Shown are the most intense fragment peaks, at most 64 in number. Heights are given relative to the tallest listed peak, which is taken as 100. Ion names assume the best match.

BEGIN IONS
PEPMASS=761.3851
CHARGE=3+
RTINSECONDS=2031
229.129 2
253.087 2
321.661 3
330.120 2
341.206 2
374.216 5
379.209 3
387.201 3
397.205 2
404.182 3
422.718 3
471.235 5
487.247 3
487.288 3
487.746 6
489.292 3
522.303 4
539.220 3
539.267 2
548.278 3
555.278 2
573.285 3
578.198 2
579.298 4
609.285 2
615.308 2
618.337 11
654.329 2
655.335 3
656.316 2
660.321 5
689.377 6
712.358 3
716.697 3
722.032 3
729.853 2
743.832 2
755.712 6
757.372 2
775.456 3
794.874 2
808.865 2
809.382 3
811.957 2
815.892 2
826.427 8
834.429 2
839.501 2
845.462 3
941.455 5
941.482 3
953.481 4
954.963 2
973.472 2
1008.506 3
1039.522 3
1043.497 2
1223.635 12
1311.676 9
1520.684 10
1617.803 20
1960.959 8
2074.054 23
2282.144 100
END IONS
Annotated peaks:
374.216  y3
618.337  y5
689.377  y6
826.427  y7
941.455  y8
471.235  y8²⁺
655.335  y12²⁺
1960.959  y19
2074.054  y20
379.209  b4
573.285  b6
660.321  b7
387.201  b8²⁺
422.718  b9²⁺
973.472  b10
487.247  b10²⁺
579.298  b12²⁺
954.963  b19²⁺
229.129  y2-NH3
555.278  b6-H2O
321.661  b7-H2O²⁺
755.712  prec-NH3³⁺
2282.144  prec
397.205  PAID internal
Shortlist:
#1 HALGHGSLAESPAIDHAMLQAR, 0.99
Precursor error: -2.2 ppm; Share of listed intensity explained: 60%; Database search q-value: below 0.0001; From protein: Vitamin B12-dependent ribonucleotide reductase (CCNA_01966, A0A0H3C970); Position in protein: 468-489; Stretches of unproven order: H1-A2, H5-G6, S11-P12, A13-I14, M18-L19, Q20-R22

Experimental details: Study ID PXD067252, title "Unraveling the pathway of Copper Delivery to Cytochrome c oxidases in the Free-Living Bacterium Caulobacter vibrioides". Organism(s): Caulobacter vibrioides NA1000. Experimental condition: strain: NA1000; material: whole cells. Proteins were digested with trypsin. The peptides were measured on timsTOF Pro.